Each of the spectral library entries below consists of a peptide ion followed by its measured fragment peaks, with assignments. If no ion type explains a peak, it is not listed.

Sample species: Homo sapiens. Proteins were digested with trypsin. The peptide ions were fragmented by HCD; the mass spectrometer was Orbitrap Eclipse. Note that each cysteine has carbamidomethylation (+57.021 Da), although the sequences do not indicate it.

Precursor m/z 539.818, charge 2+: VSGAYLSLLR
86.097 : 1000 [immonium L/I]; 101.072 : 137 [int. GA-CO]; 129.066 : 167 [int. GA]; 136.076 : 490 [immonium Y]; 159.113 : 583 [a2];
173.129 : 148 [int. LS-CO]; 175.119 : 311 [y1]; 187.109 : 420 [b2]; 201.124 : 196 [int. LS]; 207.112 : 78 [int. AY-CO];
226.119 : 240 [b3-H2O]; 235.108 : 78 [int. AY]; 244.130 : 164 [b3]; 271.178 : 83 [y2-NH3]; 287.172 : 106 [a4];
288.204 : 79 [y2]; 314.208 : 76 [int. LSL]; 315.167 : 90 [b4]; 379.161 : 73 [int. SGAY]; 401.288 : 155 [y3];
488.321 : 397 [y4]; 601.404 : 639 [y5]; 764.468 : 697 [y6]; 835.506 : 124 [y7]; 892.529 : 870 [y8];
979.562 : 715 [y9]
Confidence: 99%

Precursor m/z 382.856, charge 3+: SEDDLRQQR
84.045 : 63 [immonium E-H2O]; 86.097 : 142 [immonium L/I]; 88.040 : 31 [immonium D]; 101.072 : 15 [immonium Q]; 102.056 : 77 [immonium E];
112.088 : 62 [immonium R-NH3]; 158.093 : 24 [y1-NH3]; 175.119 : 110 [y1]; 189.088 : 430 [a2]; 199.072 : 27 [b2-H2O];
203.067 : 22 [int. DD-CO]; 217.082 : 154 [b2]; 231.062 : 22 [int. DD]; 285.660 : 17 [y4-NH3(2+)]; 294.173 : 31 [y4(2+)];
303.178 : 27 [y2]; 332.110 : 13 [b3]; 342.202 : 49 [y5-NH3(2+)]; 350.715 : 1000 [y5(2+)]; 399.716 : 14 [y6-NH3(2+)];
408.229 : 202 [y6(2+)]; 413.225 : 12 [y3-H2O]; 414.208 : 19 [y3-NH3]; 431.237 : 75 [y3]; 456.736 : 25 [y7-H2O(2+)];
457.230 : 41 [y7-NH3(2+)]; 465.742 : 659 [y7(2+)]; 500.247 : 11 [int. DDLR]; 521.259 : 139 [y8-H2O(2+)]; 530.264 : 275 [y8(2+)];
570.312 : 57 [y4-NH3]; 683.396 : 18 [y5-NH3]
Confidence: 99%

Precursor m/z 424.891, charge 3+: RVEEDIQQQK
88.039 : 90 [immonium D]; 101.071 : 149 [immonium Q]; 102.055 : 118 [immonium E]; 112.086 : 21 [immonium R-NH3]; 129.102 : 124 [y1-H2O];
130.086 : 56 [y1-NH3]; 147.112 : 94 [y1]; 228.183 : 33 [a2]; 239.151 : 30 [b2-NH3]; 256.177 : 100 [b2];
257.124 : 48 [int. QQ]; 257.160 : 49 [y2-H2O]; 258.145 : 102 [y2-NH3]; 275.172 : 53 [y2]; 357.225 : 37 [a3];
368.194 : 50 [b3-NH3]; 385.185 : 24 [int. QQQ]; 385.220 : 297 [b3]; 386.203 : 114 [y3-NH3]; 403.231 : 56 [y3];
486.268 : 47 [a4]; 496.252 : 63 [b4-H2O]; 497.235 : 80 [b4-NH3]; 513.280 : 114 [y4-H2O]; 514.263 : 472 [b4];
531.290 : 196 [y4]; 611.280 : 99 [b5-H2O]; 612.263 : 36 [b5-NH3]; 629.291 : 1000 [b5]; 644.374 : 38 [y5];
742.374 : 78 [b6]; 759.401 : 30 [y6]; 870.434 : 20 [b7]
Confidence: 99%